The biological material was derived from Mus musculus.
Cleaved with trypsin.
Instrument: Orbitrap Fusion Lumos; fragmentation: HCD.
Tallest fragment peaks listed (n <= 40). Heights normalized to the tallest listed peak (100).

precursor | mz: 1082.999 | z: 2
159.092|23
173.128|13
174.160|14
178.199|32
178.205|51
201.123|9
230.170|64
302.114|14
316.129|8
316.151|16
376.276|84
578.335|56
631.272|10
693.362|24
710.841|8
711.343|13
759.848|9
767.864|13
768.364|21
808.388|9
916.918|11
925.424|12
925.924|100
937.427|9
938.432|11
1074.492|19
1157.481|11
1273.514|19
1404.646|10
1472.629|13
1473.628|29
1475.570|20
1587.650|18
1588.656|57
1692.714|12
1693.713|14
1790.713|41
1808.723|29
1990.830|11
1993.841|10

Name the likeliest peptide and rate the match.
SLDWENPTEREDDSDK(tmt) (confidence 99%)

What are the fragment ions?
376.276 is y1; 578.335 is y3; 693.362 is y4; 808.388 is y5; 937.427 is y6; 710.841 is y10^2+; 767.864 is y11^2+; 925.424 is y13^2+; 201.123 is b2; 316.151 is b3; 631.272 is b5; 1472.629 is b12; 1587.650 is b13; 916.918 is y13-NH3^2+; 173.128 is a2; 159.092 is immonium W; 230.170 is intact tag; 711.343 is y10^2+ 13C; 768.364 is y11^2+ 13C

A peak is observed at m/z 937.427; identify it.
m/z 937.427 is y6: the last 6 residues (EDDSDK), charge 1+.

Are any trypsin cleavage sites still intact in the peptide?
The peptide has 1, after R10.

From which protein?
Glycogen debranching enzyme (Agl, F8VPN4), residues 64 to 79.

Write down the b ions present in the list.
b2, b3, b5, b12 and b13.